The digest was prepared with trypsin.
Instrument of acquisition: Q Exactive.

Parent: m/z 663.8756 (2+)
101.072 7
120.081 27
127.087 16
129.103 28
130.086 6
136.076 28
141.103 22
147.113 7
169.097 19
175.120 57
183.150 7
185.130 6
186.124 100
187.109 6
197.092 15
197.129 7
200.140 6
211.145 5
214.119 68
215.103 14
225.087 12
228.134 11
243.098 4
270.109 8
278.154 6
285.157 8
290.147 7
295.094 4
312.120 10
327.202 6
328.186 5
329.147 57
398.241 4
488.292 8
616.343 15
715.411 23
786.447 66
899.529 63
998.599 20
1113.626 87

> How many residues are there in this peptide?
Number of residues: 12.

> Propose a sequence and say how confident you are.
NVDVLAVNIVDR - 0.99

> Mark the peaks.
175.120 is y1; 185.130 is int LA; 186.124 is a2; 187.109 is int VD-CO; 197.092 is b2-NH3; 200.140 is int NI-CO; 214.119 is b2; 215.103 is int VD; 228.134 is int NI; 285.157 is int AVN; 290.147 is y2; 312.120 is b3-NH3; 327.202 is int VNI; 328.186 is int DVL; 329.147 is b3; 398.241 is int LAVN; 616.343 is y5; 715.411 is y6; 786.447 is y7; 899.529 is y8; 998.599 is y9; 1113.626 is y10

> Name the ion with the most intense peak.
Identity of m/z 186.124: a2 - the first 2 residues (NV), charge 1+, minus CO.

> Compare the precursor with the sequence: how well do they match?
The calculated m/z equals 663.8724; accordingly, the error equals +4.8 ppm.

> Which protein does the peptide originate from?
D-galactose/methyl-galactoside binding periplasmic protein MglB (mglB, A0A0B7GP39, Treponema phagedenis), residues 82 to 93.

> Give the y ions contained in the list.
y1, y2, y5, y6, y7, y8, y9 and y10.